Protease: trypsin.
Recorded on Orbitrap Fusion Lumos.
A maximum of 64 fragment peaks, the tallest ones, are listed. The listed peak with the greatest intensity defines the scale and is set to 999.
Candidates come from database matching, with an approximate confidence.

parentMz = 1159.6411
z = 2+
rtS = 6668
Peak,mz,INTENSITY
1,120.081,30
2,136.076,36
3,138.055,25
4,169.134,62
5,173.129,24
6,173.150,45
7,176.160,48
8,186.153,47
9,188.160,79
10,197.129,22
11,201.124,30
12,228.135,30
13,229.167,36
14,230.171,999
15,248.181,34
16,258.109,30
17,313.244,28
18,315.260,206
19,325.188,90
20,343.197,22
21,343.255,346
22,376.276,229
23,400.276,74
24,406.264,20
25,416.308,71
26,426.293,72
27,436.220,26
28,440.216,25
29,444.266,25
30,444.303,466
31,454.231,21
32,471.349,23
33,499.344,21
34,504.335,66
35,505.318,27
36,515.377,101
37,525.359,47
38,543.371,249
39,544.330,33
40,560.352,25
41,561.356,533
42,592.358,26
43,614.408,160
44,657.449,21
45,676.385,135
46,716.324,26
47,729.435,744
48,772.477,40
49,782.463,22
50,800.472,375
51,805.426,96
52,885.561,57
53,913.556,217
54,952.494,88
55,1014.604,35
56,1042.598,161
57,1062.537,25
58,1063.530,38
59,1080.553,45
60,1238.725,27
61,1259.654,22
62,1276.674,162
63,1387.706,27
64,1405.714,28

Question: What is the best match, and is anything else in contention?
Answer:
- [TMT6plex]-LTVADALEPVQFEDGQK[TMT6plex], firm

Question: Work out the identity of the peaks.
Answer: 376.276 (y1) | 504.335 (y2) | 561.356 (y3) | 676.385 (y4) | 805.426 (y5) | 952.494 (y6) | 1080.553 (y7) | 1276.674 (y9) | 1405.714 (y10) | 343.255 (b1) | 444.303 (b2) | 543.371 (b3) | 614.408 (b4) | 729.435 (b5) | 800.472 (b6) | 913.556 (b7) | 1042.598 (b8) | 1238.725 (b10) | 544.330 (y3-NH3) | 1062.537 (y7-H2O) | 1063.530 (y7-NH3) | 1259.654 (y9-NH3) | 1387.706 (y10-H2O) | 426.293 (b2-H2O) | 525.359 (b3-H2O) | 782.463 (b6-H2O) | 315.260 (a1) | 416.308 (a2) | 515.377 (a3) | 772.477 (a6) | 885.561 (a7) | 1014.604 (a8) | 169.134 (internal-PV-CO) | 173.129 (internal-TV-CO) | 197.129 (internal-PV) | 201.124 (internal-TV) | 228.135 (internal-VQ) | 258.109 (internal-ADA) | 325.188 (internal-PVQ) | 454.231 (internal-EPVQ) | 716.324 (internal-PVQFED) | 120.081 (imm. F) | 230.171 (tag ion)

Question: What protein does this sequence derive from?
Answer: cAMP-dependent protein kinase type I-alpha regulatory subunit (Prkar1a, Q9DBC7), residues 265 to 281.

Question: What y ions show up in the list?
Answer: y1, y2, y3, y4, y5, y6, y7, y9 and y10.

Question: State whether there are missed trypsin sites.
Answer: Zero missed sites.

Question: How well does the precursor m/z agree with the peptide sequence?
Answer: The expected m/z is 1159.6358, making the error +4.5 ppm.